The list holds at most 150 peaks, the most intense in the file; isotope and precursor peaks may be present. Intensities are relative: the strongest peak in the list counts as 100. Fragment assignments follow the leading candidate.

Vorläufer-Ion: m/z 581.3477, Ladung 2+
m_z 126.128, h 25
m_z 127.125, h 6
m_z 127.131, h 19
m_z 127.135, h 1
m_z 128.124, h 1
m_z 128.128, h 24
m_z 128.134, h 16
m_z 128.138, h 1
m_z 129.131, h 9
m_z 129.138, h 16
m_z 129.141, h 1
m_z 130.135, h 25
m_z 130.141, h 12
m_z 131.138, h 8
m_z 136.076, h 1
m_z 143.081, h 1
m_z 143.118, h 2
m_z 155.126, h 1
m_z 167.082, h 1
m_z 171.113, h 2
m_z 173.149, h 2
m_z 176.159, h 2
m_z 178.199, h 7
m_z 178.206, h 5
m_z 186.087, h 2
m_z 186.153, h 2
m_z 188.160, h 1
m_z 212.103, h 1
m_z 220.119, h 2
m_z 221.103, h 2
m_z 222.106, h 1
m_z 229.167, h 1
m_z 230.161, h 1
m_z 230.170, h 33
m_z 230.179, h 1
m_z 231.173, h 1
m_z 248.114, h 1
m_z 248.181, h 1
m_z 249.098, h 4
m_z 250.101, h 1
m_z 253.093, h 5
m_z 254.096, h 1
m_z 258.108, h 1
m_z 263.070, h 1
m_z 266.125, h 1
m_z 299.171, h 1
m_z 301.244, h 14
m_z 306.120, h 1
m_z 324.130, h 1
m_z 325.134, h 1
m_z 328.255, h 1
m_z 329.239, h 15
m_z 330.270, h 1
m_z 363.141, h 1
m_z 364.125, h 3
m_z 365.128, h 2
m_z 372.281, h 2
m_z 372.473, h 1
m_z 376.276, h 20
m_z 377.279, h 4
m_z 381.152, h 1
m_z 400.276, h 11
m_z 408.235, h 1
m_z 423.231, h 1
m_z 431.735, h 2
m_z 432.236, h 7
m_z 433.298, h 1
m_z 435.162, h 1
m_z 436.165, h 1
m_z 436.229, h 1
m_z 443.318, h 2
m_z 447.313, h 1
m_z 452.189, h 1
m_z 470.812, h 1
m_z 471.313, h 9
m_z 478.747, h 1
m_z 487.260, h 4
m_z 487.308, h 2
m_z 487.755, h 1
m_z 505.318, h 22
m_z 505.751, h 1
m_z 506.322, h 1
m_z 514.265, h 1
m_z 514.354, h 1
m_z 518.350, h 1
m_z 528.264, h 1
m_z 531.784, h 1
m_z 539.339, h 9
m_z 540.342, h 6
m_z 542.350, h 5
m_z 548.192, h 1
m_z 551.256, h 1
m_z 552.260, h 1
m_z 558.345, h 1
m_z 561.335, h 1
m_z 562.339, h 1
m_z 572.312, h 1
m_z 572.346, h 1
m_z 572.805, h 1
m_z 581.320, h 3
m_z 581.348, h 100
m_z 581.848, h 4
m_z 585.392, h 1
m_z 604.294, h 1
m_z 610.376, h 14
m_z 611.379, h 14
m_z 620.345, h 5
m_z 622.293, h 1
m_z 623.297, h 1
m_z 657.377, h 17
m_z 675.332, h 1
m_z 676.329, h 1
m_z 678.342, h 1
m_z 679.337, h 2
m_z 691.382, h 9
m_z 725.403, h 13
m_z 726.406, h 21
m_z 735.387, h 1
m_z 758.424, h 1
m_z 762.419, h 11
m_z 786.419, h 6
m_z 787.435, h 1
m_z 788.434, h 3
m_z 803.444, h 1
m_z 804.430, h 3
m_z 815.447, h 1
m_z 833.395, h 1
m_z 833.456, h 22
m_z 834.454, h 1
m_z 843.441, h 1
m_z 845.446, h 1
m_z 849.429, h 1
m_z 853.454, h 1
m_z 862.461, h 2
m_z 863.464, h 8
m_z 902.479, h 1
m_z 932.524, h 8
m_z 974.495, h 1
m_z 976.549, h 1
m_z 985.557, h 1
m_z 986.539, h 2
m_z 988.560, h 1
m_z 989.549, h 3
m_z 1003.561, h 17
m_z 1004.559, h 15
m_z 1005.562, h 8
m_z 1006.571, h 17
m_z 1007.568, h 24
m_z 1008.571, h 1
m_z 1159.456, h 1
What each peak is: 376.276 is y1; 505.318 is y2; 620.345 is y3; 691.382 is y4; 762.419 is y5; 833.456 is y6; 329.239 is b1; 400.276 is b2; 471.313 is b3; 542.350 is b4; 657.377 is b5; 786.419 is b6; 487.308 is y2-H2O; 815.447 is y6-H2O; 301.244 is a1; 372.281 is a2; 443.318 is a3; 514.354 is a4; 758.424 is a6; 572.346 is p-H2O²⁺; 581.348 is p²⁺; 258.108 is internal-AAD; 230.170 is intact tag; 126.128 is reporter ion; 127.125 is reporter ion; 127.131 is reporter ion; 127.135 is reporter ion; 128.124 is reporter ion; 128.128 is reporter ion; 128.134 is reporter ion; 128.138 is reporter ion; 129.131 is reporter ion; 129.138 is reporter ion; 129.141 is reporter ion; 130.135 is reporter ion; 130.141 is reporter ion; 131.138 is reporter ion; 231.173 is intact tag isotope; 377.279 is y1 isotope; 506.322 is y2 isotope; 581.848 is p²⁺ isotope; 834.454 is y6 isotope
Best match: (+229.16)-VAAADEK(+229.16) (high, 99%)
Precursor mass error: +0.1 ppm; Matched intensity: 61%; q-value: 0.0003; From protein: Serine/threonine-protein kinase TAO3 (Taok3, Q8BYC6); Location: 525-531; Taxon: Mus musculus; Neutral mass: 1160.681 Da

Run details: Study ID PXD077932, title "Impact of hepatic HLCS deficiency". The sample originates from Mus musculus. Recorded for this sample: run type: fraction series; material: liver; genotype: Hlcs floxed; time: 24 h fasted; tmt mix: eGFP-injected control and iCre-injected Hlcs liver knockout; fraction: 15. The peptides come from proteins digested with trypsin. Fragmentation: HCD; instrument: Orbitrap Fusion Lumos.